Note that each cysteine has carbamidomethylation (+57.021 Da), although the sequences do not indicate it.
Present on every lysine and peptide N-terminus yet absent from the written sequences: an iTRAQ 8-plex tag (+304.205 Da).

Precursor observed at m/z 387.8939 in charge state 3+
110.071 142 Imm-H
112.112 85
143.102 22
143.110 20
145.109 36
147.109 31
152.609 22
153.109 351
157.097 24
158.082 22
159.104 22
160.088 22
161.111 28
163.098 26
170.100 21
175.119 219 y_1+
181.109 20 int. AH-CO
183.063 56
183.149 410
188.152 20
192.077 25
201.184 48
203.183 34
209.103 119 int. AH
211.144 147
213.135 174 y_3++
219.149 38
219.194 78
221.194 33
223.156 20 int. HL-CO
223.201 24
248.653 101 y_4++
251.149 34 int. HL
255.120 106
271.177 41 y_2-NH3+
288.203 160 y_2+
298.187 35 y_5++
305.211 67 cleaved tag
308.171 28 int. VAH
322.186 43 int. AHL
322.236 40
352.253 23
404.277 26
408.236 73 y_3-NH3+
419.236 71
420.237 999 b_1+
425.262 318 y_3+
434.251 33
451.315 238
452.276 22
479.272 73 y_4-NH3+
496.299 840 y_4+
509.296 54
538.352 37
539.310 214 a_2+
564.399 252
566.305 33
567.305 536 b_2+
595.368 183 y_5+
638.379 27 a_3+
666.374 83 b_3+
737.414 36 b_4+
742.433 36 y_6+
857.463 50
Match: DFVAHLR
ID confidence: 0.99
Modified residues: only the fixed ones
Molecular formula: C46[13C]7H84N15[15N]O13
Mass error: -0.9 ppm
Share of listed intensity explained: 64%
Cleavages seen: 6 of 6
Protein's organism: Phaeodactylum tricornutum
Stretches of unproven order: none

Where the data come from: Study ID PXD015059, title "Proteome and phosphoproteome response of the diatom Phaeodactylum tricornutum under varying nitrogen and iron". The sample was taken from Phaeodactylum tricornutum. Conditions of this sample: material: cells. Protease used: trypsin. The measurements were made on LTQ Orbitrap Velos.